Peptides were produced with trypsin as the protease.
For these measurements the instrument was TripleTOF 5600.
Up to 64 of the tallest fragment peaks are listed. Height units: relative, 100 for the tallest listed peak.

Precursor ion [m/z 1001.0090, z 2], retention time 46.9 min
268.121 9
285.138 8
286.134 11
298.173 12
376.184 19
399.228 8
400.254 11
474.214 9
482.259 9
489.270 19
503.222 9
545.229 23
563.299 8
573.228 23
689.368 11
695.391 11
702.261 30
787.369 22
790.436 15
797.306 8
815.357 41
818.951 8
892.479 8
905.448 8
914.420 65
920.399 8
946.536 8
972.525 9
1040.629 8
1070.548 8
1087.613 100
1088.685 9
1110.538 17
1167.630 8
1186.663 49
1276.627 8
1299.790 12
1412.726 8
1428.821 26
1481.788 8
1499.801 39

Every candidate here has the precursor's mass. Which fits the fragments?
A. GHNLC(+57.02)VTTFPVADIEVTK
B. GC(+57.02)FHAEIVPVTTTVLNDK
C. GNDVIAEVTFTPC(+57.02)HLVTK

Selected: B, GC(+57.02)FHAEIVPVTTTVLNDK.

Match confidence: near certain
Fragment assignments:
- y10, 1087.613
- b8, 914.420
- y11, 1186.663
- b7, 815.357
- b6, 702.261
- y13, 1428.821
- a5, 545.229
- b5, 573.228
- y3, 376.184
- y4, 489.270
- b10, 1110.538
- y7, 790.436
- y9-18, 972.525
- int(FH), 285.138
- int(PVTT), 399.228
- y15(2+), 818.951
- y16(2+), 892.479